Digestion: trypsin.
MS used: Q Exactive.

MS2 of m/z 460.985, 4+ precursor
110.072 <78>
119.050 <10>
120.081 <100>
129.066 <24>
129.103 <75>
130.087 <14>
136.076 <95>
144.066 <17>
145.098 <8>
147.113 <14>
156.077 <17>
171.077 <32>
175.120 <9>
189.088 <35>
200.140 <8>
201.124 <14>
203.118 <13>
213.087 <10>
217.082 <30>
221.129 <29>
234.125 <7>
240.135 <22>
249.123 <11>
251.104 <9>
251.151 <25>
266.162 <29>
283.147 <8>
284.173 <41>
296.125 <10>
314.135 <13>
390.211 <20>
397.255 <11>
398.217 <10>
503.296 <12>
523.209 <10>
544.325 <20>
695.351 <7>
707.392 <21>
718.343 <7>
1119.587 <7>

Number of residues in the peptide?
15 residues long.

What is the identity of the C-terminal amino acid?
Lysine (K)

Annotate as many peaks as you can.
[(147.113, "y1 +K"), (284.173, "y2 +H"), (397.255, "y3 +L"), (544.325, "y4 +F"), (707.392, "y5 +Y"), (1119.587, "y9"), (217.082, "b2 +TD"), (129.103, "y1-18"), (130.087, "y1-17"), (266.162, "y2-18"), (189.088, "a2"), (201.124, "TV internal"), (213.087, "PD internal"), (221.129, "TF-28 internal"), (249.123, "TF internal"), (251.151, "LH internal"), (296.125, "PDT-18 internal"), (314.135, "PDT internal"), (398.217, "FLH internal"), (110.072, "imm H"), (120.081, "imm F"), (136.076, "imm Y")]

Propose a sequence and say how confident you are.
TDTFEKPDTVYFLHK
Match probability: 99%

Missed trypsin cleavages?
None were missed.

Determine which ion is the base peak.
m/z 120.081 is due to imm F, that is, the immonium ion of phenylalanine.

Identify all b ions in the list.
b2.